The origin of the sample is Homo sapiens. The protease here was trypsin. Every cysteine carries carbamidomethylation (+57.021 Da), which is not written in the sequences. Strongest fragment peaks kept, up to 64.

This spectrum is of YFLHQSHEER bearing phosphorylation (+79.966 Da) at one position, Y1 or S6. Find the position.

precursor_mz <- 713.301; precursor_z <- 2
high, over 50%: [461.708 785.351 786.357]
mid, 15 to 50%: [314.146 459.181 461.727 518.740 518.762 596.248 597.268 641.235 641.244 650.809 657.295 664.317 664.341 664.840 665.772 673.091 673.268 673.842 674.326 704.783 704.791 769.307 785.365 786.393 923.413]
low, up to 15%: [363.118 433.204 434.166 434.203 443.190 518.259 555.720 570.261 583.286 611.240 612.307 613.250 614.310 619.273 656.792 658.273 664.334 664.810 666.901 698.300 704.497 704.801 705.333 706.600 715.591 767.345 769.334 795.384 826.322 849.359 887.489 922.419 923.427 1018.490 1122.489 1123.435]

Site assignment: Y1 (Y[Phospho]FLHQSHEER). Judged by y7^2 at 461.708, y5 at 657.295 and y6 at 785.351, the fit is to Y1 and not to S6.

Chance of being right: 0.99
Explained peaks: 433.204 y3 +EER, 570.261 y4 +H, 657.295 y5 +S, 785.351 y6 +Q, 922.419 y7 +H, 461.708 y7^2, 518.259 y8^2 +L, 641.244 b4, 769.307 b5 +Q, 767.345 y6-H2O, 613.250 a4, 664.317 precursor-H3PO4^2, 704.791 precursor-NH3^2, 923.427 y7 isotope